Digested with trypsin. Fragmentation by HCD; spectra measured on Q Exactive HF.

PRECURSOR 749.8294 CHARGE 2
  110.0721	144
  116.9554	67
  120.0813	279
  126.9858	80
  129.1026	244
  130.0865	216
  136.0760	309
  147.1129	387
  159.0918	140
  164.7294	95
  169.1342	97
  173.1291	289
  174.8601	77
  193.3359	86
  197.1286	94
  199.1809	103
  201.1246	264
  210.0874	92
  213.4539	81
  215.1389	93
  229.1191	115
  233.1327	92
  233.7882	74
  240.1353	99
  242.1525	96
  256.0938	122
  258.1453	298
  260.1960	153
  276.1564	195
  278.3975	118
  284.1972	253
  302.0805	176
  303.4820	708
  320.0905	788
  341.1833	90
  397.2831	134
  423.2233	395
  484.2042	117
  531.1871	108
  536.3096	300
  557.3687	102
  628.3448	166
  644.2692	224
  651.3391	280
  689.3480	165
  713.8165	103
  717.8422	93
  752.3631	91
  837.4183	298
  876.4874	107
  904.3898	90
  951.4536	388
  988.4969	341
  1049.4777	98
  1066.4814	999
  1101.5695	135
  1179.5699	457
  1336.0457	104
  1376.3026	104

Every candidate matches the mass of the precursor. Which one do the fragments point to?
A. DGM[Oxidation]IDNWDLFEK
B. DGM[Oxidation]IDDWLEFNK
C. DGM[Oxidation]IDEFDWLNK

Result: A, DGM[Oxidation]IDNWDLFEK. Matched b and y ion counts: 10 for A, 5 for B and 5 for C.

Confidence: confident, 99%
Explained peaks: 147.1129 [y1], 276.1564 [y2], 423.2233 [y3], 536.3096 [y4], 651.3391 [y5], 837.4183 [y6], 951.4536 [y7], 1066.4814 [y8], 1179.5699 [y9], 320.0905 [b3], 129.1026 [y1-H2O], 130.0865 [y1-NH3], 258.1453 [y2-H2O], 256.0938 [b3-CH4SO], 302.0805 [b3-H2O], 484.2042 [b5-CH4SO], 201.1246 [internal ID-CO], 229.1191 [internal ID], 531.1871 [internal DNWD], 120.0813 [imm F], 159.0918 [imm W]